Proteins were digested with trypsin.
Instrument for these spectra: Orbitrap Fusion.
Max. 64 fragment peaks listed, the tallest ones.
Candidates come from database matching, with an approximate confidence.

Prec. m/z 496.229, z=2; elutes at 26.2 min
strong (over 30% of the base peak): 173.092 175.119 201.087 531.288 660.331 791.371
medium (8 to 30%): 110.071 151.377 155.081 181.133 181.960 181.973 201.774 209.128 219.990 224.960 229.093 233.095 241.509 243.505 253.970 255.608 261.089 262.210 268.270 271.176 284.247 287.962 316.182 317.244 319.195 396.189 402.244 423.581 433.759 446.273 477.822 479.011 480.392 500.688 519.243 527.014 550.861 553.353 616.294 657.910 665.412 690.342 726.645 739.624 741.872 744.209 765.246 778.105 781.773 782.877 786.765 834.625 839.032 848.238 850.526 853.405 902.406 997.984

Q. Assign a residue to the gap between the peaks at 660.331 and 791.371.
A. A gap of 131.040 fits methionine (M), residue mass 131.040.

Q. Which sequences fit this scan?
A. AEMEEQVR (99%)

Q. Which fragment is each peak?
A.
a2 173.09
y1 175.12
b2 201.09
y6(2+) 396.19
y3 402.24
y4 531.29
y5 660.33
y6 791.37
y7-H2O 902.41

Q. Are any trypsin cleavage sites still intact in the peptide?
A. Zero missed sites.

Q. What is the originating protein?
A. RRM domain-containing protein (CHLRE_04g219950v5, A0A2K3DU90), residues 114 to 121.

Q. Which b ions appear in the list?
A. b2.

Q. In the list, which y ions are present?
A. y1, y3, y4, y5 and y6.